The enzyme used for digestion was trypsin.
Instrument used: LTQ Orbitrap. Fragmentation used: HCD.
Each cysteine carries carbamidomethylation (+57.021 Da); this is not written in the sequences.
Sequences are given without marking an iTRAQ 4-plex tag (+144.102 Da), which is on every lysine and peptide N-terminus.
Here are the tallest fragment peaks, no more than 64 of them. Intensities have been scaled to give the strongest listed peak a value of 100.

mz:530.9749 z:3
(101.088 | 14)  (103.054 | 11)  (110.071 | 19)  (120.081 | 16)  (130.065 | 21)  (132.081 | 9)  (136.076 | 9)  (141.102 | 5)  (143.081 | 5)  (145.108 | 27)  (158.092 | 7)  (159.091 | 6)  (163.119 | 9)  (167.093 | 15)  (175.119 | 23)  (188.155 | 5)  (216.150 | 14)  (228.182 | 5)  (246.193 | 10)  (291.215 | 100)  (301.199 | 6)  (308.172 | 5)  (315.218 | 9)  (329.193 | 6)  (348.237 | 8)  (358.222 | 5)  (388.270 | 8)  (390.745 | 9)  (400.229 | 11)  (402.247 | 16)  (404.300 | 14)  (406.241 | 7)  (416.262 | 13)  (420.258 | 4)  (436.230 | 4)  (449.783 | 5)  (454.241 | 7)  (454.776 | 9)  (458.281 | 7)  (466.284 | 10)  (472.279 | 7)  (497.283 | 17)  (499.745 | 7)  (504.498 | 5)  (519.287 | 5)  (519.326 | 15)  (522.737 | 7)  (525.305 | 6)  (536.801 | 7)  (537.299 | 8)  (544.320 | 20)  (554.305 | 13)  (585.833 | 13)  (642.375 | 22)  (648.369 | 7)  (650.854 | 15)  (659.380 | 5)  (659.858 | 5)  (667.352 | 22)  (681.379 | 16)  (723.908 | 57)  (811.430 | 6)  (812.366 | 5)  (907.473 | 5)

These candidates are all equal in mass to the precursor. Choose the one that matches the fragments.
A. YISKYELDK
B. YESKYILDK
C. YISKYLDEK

YISKYELDK (A). Matched b and y ions: 12 for A, 7 for B and 10 for C.

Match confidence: 99%
Fragment matches:
- y1, 291.215
- tag ion, 145.108
- y8++, 642.375
- b8++, 650.854
- y3, 519.326
- y7++, 585.833
- imm(Y), 136.076
- b4++, 390.745
- b6++ iso1, 537.299
- y4, 648.369
- y2, 406.241
- b6++, 536.801
- b5++, 472.279
- y5, 811.430
- b1, 308.172